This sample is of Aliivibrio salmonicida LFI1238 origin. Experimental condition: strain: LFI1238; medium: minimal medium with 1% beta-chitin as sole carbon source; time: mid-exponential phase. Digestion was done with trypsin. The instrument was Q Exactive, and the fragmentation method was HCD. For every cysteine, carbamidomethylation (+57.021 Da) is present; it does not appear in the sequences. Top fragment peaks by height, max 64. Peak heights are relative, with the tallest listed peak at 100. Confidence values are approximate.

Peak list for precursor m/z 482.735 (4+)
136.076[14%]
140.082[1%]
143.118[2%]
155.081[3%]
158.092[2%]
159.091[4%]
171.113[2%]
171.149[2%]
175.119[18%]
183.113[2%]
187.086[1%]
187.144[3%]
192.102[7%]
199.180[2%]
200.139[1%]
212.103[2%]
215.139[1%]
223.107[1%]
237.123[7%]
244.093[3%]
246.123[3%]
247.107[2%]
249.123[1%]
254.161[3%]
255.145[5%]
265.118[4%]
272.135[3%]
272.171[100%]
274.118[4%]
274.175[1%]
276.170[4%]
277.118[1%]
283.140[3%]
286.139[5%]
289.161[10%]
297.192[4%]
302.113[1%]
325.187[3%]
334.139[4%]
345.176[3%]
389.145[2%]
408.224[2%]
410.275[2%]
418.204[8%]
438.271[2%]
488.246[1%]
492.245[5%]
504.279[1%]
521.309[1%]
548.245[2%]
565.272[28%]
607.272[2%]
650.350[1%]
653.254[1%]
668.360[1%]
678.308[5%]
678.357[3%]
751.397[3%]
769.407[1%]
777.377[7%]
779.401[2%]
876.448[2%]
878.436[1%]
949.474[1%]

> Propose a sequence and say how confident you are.
YTSWDQVVADFKTDPR
Certainty: 0.99
Next best: -

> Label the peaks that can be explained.
136.076 = immonium Y; 143.118 = int(VA-CO); 158.092 = y1-NH3; 159.091 = immonium W; 171.113 = int(VA); 175.119 = y1; 237.123 = a2; 244.093 = int(DQ); 246.123 = int(SW-CO); 247.107 = b2-H2O; 254.161 = y2-H2O; 265.118 = b2; 272.171 = y2; 274.118 = int(SW); 276.170 = int(FK); 286.139 = int(VAD); 302.113 = int(WD); 334.139 = b3-H2O; 345.176 = int(KTD); 389.145 = int(SWD); 488.246 = y4; 492.245 = int(DFKT); 653.254 = b5; 878.436 = y7; 949.474 = y8

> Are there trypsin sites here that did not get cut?
1, C-terminal to K12.

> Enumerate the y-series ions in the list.
y1, y2, y4, y7 and y8.

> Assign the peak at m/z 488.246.
Ion: y4. m/z: 488.246. Corresponds to the last 4 residues (TDPR), charge 1+.